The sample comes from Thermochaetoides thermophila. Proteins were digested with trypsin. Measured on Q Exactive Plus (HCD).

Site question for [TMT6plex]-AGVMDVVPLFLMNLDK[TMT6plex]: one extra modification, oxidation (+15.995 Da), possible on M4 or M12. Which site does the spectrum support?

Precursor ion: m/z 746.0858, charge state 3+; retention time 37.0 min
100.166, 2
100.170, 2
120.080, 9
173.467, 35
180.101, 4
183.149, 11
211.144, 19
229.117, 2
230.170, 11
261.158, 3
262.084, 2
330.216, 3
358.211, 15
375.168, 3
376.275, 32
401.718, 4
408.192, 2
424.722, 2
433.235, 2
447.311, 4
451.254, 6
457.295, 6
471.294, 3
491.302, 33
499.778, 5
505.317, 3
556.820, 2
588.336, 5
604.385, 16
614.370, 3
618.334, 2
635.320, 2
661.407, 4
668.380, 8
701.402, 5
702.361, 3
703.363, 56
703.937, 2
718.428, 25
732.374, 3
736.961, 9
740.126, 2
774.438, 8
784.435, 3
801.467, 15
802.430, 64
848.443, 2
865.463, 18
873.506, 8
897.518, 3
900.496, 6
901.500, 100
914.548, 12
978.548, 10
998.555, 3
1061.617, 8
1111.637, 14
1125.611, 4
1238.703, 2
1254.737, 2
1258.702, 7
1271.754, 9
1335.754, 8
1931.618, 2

The site that agrees with b5 at 703.363, b6 at 802.430 and b7 at 901.500 is M12 and not M4. Modified at M12: [TMT6plex]-AGVMDVVPLFLM[Oxidation]NLDK[TMT6plex].

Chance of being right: 0.99
Explained peaks: 376.275 y1, 491.302 y2, 604.385 y3, 718.428 y4, 865.463 y5, 433.235 y5(2+), 978.548 y6, 1125.611 y7, 1238.703 y8, 1335.754 y9, 668.380 y9(2+), 457.295 b3, 588.336 b4, 703.363 b5, 802.430 b6, 901.500 b7, 998.555 b8, 1111.637 b9, 1258.702 b10, 701.402 y4-17, 801.467 y5-64, 848.443 y5-17, 424.722 y5-17(2+), 914.548 y6-64, 1061.617 y7-64, 1271.754 y9-64, 774.438 a6, 873.506 a7, 183.149 int PL-28, 211.144 int PL, 229.117 int LD, 261.158 int LF, 262.084 int M[Oxidation]N, 358.211 int PLF, 375.168 int LM[Oxidation]N, 408.192 int FLM[Oxidation], 471.294 int PLFL, 618.334 int PLFLM[Oxidation], 732.374 int PLFLM[Oxidation]N, 120.080 F immonium, 230.170 intact tag